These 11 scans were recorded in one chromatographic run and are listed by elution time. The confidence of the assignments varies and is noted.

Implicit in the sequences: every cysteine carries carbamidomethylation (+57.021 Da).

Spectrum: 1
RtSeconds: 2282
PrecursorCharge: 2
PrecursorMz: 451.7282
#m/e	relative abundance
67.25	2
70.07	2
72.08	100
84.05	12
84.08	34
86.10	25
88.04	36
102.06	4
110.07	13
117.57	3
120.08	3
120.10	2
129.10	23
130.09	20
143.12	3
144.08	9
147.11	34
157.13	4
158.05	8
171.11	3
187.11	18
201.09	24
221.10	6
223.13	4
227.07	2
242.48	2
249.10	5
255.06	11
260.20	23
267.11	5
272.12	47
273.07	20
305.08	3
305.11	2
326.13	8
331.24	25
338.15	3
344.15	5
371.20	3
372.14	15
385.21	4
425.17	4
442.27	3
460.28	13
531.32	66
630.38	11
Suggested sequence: (+27.99)-EDVAEALK, highly likely
PTMs: formylation on the N-terminus; Intensity explained: 86%
Explained peaks: 147.11 [y1 +K], 260.20 [y2 +L], 331.24 [y3 +A], 460.28 [y4 +E], 531.32 [y5 +A], 630.38 [y6 +V], 158.05 [b1 +(+27.99)-E], 273.07 [b2 +D], 372.14 [b3 +V], 129.10 [y1-H2O], 130.09 [y1-NH3], 442.27 [y4-H2O], 255.06 [b2-H2O], 425.17 [b4-H2O], 344.15 [a3], 143.12 [internal-VA-CO], 171.11 [internal-VA], 201.09 [internal-AE], 272.12 [internal-AEA], 371.20 [internal-VAEA], 385.21 [internal-AEAL], 72.08 [V immonium], 84.05 [E-H2O immonium], 84.08 [K-NH3 immonium], 86.10 [L/I immonium], 88.04 [D immonium], 102.06 [E immonium]

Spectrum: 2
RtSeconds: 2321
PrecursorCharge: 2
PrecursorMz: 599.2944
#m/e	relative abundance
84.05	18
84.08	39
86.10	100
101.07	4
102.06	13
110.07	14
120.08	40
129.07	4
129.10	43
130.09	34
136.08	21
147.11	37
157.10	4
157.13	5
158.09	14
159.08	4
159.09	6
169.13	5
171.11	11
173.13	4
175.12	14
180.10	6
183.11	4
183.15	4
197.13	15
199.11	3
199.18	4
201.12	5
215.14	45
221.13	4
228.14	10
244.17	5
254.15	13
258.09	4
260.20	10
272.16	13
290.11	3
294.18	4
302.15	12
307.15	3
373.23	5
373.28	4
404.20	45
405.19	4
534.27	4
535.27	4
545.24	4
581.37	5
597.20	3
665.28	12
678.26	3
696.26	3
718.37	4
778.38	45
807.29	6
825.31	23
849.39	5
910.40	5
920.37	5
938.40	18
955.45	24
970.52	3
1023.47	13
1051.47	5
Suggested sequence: EIGCDVELLK with a sodium ion in place of a proton (+21.982 Da) (unlocalised), highly likely
Explained peaks: 147.11 [y1 +K], 260.20 [y2 +L], 373.28 [y3 +L], 955.45 [y8], 597.20 [b5], 696.26 [b6 +V], 825.31 [b7 +E], 938.40 [b8 +L], 1051.47 [b9 +L], 129.10 [y1-H2O], 130.09 [y1-NH3], 920.37 [b8-H2O], 102.06 [a1], 215.14 [a2], 272.16 [a3], 910.40 [a8], 171.11 [internal-IG], 84.05 [E-H2O immonium], 84.08 [K-NH3 immonium], 86.10 [L/I immonium]

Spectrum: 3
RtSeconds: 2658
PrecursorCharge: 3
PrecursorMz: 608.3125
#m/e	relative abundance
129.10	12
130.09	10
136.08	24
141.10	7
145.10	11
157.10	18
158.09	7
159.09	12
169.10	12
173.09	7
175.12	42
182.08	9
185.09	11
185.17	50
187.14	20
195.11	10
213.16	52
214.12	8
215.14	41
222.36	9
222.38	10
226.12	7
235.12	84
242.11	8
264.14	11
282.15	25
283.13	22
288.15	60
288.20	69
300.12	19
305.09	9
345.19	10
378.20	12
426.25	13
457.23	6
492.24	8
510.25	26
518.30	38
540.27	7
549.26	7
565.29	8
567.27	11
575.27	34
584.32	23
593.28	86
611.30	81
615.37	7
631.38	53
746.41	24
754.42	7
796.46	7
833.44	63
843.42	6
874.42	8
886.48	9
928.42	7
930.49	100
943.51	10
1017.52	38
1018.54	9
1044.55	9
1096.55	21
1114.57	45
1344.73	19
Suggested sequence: HPAGFTPPSPSDLTELR at M+1, almost certain
PTMs: none; Intensity explained: 69%
Explained peaks: 175.12 [y1 +R], 288.20 [y2 +L], 518.30 [y4 +TE], 631.38 [y5 +L], 746.41 [y6 +D], 833.44 [y7 +S], 930.49 [y8 +P], 1017.52 [y9 +S], 1114.57 [y10 +P], 235.12 [b2 +HP], 510.25 [b5 +AGF], 611.30 [b6 +T], 158.09 [y1-NH3], 457.23 [y8-NH3++], 1096.55 [y10-H2O], 288.15 [b3-H2O], 492.24 [b5-H2O], 593.28 [b6-H2O], 874.42 [b9-H2O], 141.10 [internal-PA-CO], 157.10 [internal-PS-CO], 169.10 [internal-PA], 185.09 [internal-PS], 187.14 [internal-LT-CO], 195.11 [internal-PP], 215.14 [internal-LT], 226.12 [internal-PAG], 264.14 [internal-PPS-H2O], 282.15 [internal-PPS], 300.12 [internal-PSD]

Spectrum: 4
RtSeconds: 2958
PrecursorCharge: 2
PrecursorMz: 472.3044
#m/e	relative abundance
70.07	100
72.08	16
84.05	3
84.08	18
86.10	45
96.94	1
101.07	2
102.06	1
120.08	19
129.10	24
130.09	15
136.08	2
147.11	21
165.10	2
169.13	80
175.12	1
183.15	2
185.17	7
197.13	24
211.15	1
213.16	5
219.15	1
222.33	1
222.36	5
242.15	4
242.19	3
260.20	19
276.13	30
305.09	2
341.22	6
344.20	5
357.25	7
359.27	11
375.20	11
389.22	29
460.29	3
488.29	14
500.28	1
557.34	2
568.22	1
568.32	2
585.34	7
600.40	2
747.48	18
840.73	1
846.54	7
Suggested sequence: PVFQLVLK, almost certain
PTMs: none; Intensity explained: 93%; Termini: one end was not made by the enzyme
Explained peaks: 147.11 [y1 +K], 260.20 [y2 +L], 359.27 [y3 +V], 600.40 [y5 +QL], 747.48 [y6 +F], 846.54 [y7 +V], 197.13 [b2 +PV], 344.20 [b3 +F], 585.34 [b5 +QL], 129.10 [y1-H2O], 130.09 [y1-NH3], 242.19 [y2-H2O], 568.32 [b5-NH3], 169.13 [a2], 185.17 [internal-LV-CO], 213.16 [internal-LV], 242.15 [internal-QL], 276.13 [internal-FQ], 341.22 [internal-QLV], 375.20 [internal-VFQ], 389.22 [internal-FQL], 488.29 [internal-VFQL], 70.07 [P immonium], 72.08 [V immonium], 84.05 [Q-NH3 immonium], 84.08 [K-NH3 immonium], 86.10 [L/I immonium], 101.07 [Q immonium], 120.08 [F immonium]

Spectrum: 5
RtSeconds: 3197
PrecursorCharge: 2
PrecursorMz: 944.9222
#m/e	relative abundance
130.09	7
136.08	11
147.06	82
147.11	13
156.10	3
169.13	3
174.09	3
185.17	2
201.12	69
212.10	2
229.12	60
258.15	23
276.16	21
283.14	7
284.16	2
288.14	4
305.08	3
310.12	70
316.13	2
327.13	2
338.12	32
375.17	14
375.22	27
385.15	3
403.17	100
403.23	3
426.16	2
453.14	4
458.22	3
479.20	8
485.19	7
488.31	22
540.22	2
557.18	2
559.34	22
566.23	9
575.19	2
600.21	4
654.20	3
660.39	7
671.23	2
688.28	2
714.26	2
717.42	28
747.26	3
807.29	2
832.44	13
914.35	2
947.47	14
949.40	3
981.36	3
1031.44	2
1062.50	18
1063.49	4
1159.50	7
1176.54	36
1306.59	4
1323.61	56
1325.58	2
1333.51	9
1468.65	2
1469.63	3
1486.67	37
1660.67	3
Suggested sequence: none found

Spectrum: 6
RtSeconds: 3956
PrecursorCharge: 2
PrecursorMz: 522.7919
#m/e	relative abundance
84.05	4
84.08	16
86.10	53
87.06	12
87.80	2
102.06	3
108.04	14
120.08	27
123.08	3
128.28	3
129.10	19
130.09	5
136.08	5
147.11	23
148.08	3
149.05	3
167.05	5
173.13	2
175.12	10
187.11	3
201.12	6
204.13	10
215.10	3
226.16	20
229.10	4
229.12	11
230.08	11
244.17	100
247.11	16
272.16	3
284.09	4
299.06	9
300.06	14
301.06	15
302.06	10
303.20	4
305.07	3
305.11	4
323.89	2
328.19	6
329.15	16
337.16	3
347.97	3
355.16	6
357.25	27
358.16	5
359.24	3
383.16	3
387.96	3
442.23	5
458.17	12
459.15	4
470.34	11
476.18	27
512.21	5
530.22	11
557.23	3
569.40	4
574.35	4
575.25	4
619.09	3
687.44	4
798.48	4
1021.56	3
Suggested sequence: (+27.99)-FANDVILPK, highly likely
PTMs: formylation on the N-terminus; Intensity explained: 68%
Explained peaks: 147.11 [y1 +K], 244.17 [y2 +P], 357.25 [y3 +L], 470.34 [y4 +I], 569.40 [y5 +V], 798.48 [y7 +ND], 247.11 [b2 +(+27.99)-FA], 476.18 [b4 +ND], 575.25 [b5 +V], 129.10 [y1-H2O], 130.09 [y1-NH3], 226.16 [y2-H2O], 229.10 [b2-H2O], 458.17 [b4-H2O], 459.15 [b4-NH3], 148.08 [a1], 187.11 [internal-DV-CO], 215.10 [internal-DV], 230.08 [internal-ND], 328.19 [internal-DVI], 329.15 [internal-NDV], 442.23 [internal-NDVI], 84.08 [K-NH3 immonium], 86.10 [L/I immonium], 87.06 [N immonium], 120.08 [F immonium]

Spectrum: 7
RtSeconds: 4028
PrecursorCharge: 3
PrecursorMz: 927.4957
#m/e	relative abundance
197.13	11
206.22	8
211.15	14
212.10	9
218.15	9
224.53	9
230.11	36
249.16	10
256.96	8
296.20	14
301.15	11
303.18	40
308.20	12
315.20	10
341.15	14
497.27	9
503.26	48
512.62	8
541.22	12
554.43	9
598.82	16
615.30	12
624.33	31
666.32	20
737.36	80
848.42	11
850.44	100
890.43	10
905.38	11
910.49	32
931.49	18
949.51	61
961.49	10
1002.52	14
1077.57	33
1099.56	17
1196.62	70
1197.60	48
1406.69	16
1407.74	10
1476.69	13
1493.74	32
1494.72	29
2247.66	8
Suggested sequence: AITGASNPVVLYVSGGNTQVIAYAEQR at M+2, highly likely
PTMs: none; Intensity explained: 58%
Explained peaks: 303.18 [y2 +QR], 503.26 [y4 +AE], 666.32 [y5 +Y], 737.36 [y6 +A], 850.44 [y7 +I], 949.51 [y8 +V], 1077.57 [y9 +Q], 1406.69 [y13], 1493.74 [y14 +S], 615.30 [b7], 910.49 [b10 +PVV], 931.49 [y8-H2O], 1476.69 [y14-NH3], 197.13 [internal-PV], 212.10 [internal-NP], 230.11 [internal-TQ], 296.20 [internal-PVV], 301.15 [internal-VSGG]

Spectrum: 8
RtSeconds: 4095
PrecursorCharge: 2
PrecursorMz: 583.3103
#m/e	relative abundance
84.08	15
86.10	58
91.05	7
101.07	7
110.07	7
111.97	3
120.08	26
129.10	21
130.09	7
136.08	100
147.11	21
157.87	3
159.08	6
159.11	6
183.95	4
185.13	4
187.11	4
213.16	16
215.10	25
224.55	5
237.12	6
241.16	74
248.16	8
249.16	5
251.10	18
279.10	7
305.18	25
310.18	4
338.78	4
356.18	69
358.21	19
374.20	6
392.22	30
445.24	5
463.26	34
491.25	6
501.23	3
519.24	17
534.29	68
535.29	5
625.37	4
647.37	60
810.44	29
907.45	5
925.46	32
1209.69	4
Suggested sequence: (+27.99)-LVDYLAASGTK, highly likely
PTMs: formylation on the N-terminus; Intensity explained: 87%
Explained peaks: 147.11 [y1 +K], 248.16 [y2 +T], 305.18 [y3 +G], 392.22 [y4 +S], 463.26 [y5 +A], 534.29 [y6 +A], 647.37 [y7 +L], 810.44 [y8 +Y], 925.46 [y9 +D], 241.16 [b2 +(+27.99)-LV], 356.18 [b3 +D], 519.24 [b4 +Y], 129.10 [y1-H2O], 130.09 [y1-NH3], 374.20 [y4-H2O], 445.24 [y5-H2O], 907.45 [y9-H2O], 501.23 [b4-H2O], 213.16 [a2], 491.25 [a4], 159.08 [internal-AS], 185.13 [internal-LA], 187.11 [internal-VD-CO], 215.10 [internal-VD], 251.10 [internal-DY-CO], 279.10 [internal-DY], 84.08 [K-NH3 immonium], 86.10 [L/I immonium], 136.08 [Y immonium]

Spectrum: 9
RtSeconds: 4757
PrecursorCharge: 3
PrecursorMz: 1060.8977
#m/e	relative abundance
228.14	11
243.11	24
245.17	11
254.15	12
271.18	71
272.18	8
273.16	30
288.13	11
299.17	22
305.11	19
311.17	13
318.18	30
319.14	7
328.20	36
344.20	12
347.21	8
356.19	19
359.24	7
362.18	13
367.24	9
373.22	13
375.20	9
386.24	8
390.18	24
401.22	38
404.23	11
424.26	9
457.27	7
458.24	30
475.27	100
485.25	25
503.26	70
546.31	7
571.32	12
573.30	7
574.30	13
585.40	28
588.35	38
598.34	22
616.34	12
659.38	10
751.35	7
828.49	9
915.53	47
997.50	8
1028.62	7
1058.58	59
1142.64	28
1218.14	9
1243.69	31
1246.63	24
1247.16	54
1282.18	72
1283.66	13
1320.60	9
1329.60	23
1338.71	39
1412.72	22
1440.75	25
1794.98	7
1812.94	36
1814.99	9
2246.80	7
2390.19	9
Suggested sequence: AGGIGFIAGGFDFRPGSSQLTNLSNELLLAR at M+2, highly likely
PTMs: none; Intensity explained: 60%
Explained peaks: 359.24 [y3 +LAR], 585.40 [y5 +LL], 828.49 [y7 +NE], 915.53 [y8 +S], 1028.62 [y9 +L], 1142.64 [y10 +N], 1243.69 [y11 +T], 1058.58 [y19++], 1218.14 [y22++ +GFD], 1246.63 [y23++ +G], 1282.18 [y24++ +A], 1338.71 [y25++ +I], 1440.75 [y27++ +GF], 299.17 [b4], 356.19 [b5 +G], 503.26 [b6 +F], 616.34 [b7 +I], 1794.98 [y17-H2O], 485.25 [b6-H2O], 598.34 [b7-H2O], 271.18 [a4], 328.20 [a5], 475.27 [a6], 588.35 [a7], 228.14 [internal-GGI], 318.18 [internal-IGF], 375.20 [internal-GIGF]

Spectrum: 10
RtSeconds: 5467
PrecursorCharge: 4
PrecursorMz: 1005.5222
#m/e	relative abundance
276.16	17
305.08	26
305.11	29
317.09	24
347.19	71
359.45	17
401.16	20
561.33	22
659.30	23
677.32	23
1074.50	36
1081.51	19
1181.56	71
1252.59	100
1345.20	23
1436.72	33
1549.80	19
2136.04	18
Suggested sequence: IVESM(+15.99)TPATQPGLLGVCLSGAGPTILALATENFETIAEK at M+3, about even
Explained peaks: 276.16 [y2 +EK], 347.19 [y3 +A], 561.33 [y5 +TI], 1181.56 [y10], 1252.59 [y11 +A], 1436.72 [y13 +AL], 1549.80 [y14 +L], 677.32 [b6], 1074.50 [b10], 659.30 [b6-H2O]

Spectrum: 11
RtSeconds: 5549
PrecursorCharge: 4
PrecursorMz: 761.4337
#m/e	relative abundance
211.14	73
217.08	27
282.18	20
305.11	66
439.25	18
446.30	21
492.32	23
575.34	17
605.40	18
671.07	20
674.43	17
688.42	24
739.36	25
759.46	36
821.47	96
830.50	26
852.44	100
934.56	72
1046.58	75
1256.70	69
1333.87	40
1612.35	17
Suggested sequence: VEGQDPLIPPALLISEIPITDAALETVVK at M+1, highly likely
PTMs: none; Intensity explained: 64%
Explained peaks: 446.30 [y4], 575.34 [y5 +E], 688.42 [y6 +L], 759.46 [y7 +A], 830.50 [y8 +A], 1046.58 [y10 +TD], 1256.70 [y12 +PI], 739.36 [b7], 852.44 [b8 +I], 211.14 [internal-PL], 217.08 [internal-SE], 282.18 [internal-PAL], 439.25 [internal-DPLI], 492.32 [internal-PPALL], 605.40 [internal-PPALLI]

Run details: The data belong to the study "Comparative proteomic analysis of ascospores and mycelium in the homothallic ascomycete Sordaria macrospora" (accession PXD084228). Sample organism: Sordaria macrospora. Experimental condition: genotype: wild type; medium: SWG medium. The protein sample was treated with trypsin for digestion. MS/MS on Q Exactive HF, fragmentation by HCD.